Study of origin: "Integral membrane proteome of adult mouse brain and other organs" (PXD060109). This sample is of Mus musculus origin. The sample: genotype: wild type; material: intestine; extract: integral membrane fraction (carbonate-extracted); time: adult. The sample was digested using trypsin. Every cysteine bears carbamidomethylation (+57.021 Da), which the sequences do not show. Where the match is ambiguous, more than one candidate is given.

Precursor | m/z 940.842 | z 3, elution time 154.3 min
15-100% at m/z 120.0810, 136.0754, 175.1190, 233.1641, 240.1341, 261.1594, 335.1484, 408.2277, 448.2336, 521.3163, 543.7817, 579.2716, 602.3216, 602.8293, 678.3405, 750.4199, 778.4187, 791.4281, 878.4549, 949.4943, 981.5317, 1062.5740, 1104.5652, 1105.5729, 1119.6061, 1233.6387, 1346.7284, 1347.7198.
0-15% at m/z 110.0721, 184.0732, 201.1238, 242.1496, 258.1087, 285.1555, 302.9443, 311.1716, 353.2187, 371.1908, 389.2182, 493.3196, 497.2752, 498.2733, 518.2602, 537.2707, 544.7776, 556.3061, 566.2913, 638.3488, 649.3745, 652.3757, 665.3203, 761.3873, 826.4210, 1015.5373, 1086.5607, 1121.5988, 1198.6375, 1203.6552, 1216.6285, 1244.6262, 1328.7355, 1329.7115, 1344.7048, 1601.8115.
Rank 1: FLFIQEPASAVASLLNGLASLVMLCR [secure]
Modified residues: only the fixed ones; Molecular formula: C128H210N32O35S2; Backbone bonds with an ion: 19 of 25; Precursor neutral mass: 2819.504 Da; Residues whose order the peaks leave open: F1-L2, P7-A10, A12-L14
What each peak is: 175.1190 y_1; 335.1484 y_2; 448.2336 y_3; 579.2716 y_4; 678.3405 y_5; 791.4281 y_6; 878.4549 y_7; 949.4943 y_8; 1062.5740 y_9; 1119.6061 y_10; 1233.6387 y_11; 1346.7284 y_12; 1086.5607 y_21^2; 261.1594 b_2; 408.2277 b_3; 521.3163 b_4; 649.3745 b_5; 778.4187 b_6; 1104.5652 b_10; 1203.6552 b_11; 1216.6285 y_11-17; 1328.7355 y_12-18; 1329.7115 y_12-17; 1198.6375 y_23-17^2; 761.3873 b_6-17; 1015.5373 b_9-18; 1344.7048 b_13-17; 233.1641 a_2; 493.3196 a_4; 750.4199 a_6; 201.1238 int SL; 242.1496 int IQ; 258.1087 int QE; 285.1555 int LNG; 371.1908 int IQE; 389.2182 int FIQ; 518.2602 int FIQE; 120.0810 imm. F; 1105.5729 b_10 isotope